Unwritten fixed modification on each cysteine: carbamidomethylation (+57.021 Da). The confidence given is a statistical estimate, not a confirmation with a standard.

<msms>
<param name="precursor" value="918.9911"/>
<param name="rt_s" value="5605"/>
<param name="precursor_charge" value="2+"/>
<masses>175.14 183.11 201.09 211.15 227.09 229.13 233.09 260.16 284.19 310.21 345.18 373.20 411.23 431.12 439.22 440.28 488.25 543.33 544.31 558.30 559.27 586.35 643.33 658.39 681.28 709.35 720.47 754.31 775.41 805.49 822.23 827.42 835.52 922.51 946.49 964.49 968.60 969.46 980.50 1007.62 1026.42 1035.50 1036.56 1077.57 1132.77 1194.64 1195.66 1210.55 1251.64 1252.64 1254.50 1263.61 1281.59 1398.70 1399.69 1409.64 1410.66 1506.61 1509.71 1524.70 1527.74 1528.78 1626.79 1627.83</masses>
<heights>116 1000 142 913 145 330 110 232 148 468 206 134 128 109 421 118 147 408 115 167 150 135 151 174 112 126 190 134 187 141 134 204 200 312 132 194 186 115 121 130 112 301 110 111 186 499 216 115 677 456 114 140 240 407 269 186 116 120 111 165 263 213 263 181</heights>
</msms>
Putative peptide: PIVEFGPEYFDGLIIK 0.99
Elemental formula: C90H133N17O24
Error: -1.8 ppm
Matched intensity: 60%
Cleavages seen: 11 of 15
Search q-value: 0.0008
Protein: Titin (TTN, Q8WZ42)
Protein positions: 28883-28898
Protein's organism: Homo sapiens
Measured neutral mass: 1835.968 Da
Order taken from the database: P1-I2, P7-E8, G12-L13, I15-K16
Annotation: 183.11 = a2 | 211.15 = b2 | 1251.64 = y11 | 1194.64 = y10 | 310.21 = b3 | 1252.64 = y11+i | 439.22 = b4 | 543.33 = y5 | 1398.70 = y12 | 1399.69 = y12+i | 1626.79 = y14 | 1527.74 = y13 | 260.16 = y2 | 1195.66 = y10+i | 1528.78 = y13+i | 968.60 = y8 | 1627.83 = y14+i | 658.39 = y6 | 558.30 = a5 | 643.33 = b6 | 805.49 = y7 | 586.35 = b5 | 373.20 = y3 | 411.23 = a4 | 440.28 = b4+i | 969.46 = y8+i | 544.31 = y5+i | 1509.71 = y13-H2O

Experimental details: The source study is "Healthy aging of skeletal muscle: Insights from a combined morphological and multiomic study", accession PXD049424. Sample species: Homo sapiens. Label-free proteomic profiling of healthy human skeletal muscle biopsies from two groups, to describe molecular differences in muscle under physiological conditions. The proteomes of the two groups were compared as part of a combined morphological, transcriptomic and proteomic study. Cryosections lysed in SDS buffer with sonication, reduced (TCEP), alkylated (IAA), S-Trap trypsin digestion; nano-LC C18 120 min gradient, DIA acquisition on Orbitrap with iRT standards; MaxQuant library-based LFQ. Experimental condition: material: skeletal muscle biopsy; clinical group: healthy (no neuromuscular disorder); extract: whole tissue protein lysate, tryptic digest. The digest was prepared with trypsin. The instrument was Orbitrap Fusion Lumos, and the fragmentation method was HCD. Fragment tolerance: 0.5 m/z.